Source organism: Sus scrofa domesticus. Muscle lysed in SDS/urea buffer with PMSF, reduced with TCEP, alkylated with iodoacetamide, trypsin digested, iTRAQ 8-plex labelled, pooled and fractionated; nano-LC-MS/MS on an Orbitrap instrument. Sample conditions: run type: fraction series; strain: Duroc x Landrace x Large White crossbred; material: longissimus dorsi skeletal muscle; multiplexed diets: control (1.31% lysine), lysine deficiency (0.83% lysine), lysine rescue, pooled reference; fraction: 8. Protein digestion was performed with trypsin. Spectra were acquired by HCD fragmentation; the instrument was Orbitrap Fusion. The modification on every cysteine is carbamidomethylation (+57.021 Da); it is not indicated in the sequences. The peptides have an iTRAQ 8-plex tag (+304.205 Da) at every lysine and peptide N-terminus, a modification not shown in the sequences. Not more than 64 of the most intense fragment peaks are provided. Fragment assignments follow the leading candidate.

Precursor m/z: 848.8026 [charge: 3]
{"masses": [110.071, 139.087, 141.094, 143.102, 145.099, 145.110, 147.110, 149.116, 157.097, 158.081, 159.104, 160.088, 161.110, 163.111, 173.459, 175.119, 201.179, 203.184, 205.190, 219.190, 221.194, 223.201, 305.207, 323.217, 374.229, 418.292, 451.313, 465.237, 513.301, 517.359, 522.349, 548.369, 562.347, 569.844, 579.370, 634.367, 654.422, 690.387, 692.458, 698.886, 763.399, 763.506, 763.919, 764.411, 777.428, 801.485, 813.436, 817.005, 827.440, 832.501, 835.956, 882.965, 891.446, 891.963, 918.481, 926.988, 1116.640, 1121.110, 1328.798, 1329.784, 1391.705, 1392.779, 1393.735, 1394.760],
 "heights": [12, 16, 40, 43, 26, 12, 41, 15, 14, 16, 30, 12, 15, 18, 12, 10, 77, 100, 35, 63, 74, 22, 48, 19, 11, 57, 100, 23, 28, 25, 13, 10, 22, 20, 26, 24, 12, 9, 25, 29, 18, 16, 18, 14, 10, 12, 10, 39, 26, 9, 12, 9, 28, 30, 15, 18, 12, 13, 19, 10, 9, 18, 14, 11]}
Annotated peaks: 451.313 is y1, 579.370 is y2, 692.458 is y3, 763.506 is y4, 465.237 is b1, 513.301 is b3^2+, 569.844 is b4^2+, 634.367 is b5^2+, 698.886 is b6^2+, 763.399 is b7^2+, 827.440 is b8^2+, 926.988 is b10^2+, 562.347 is y2-NH3, 690.387 is b6-NH3^2+, 882.965 is b9-NH3^2+, 918.481 is b10-NH3^2+
Best candidate: CKQLEEEQQALQK 99%
Modified residues: only the fixed ones | Calculated mass: 2543.4146 Da | Mass error: -11.2 ppm | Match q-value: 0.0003 | Stretches of unproven order: K2-Q3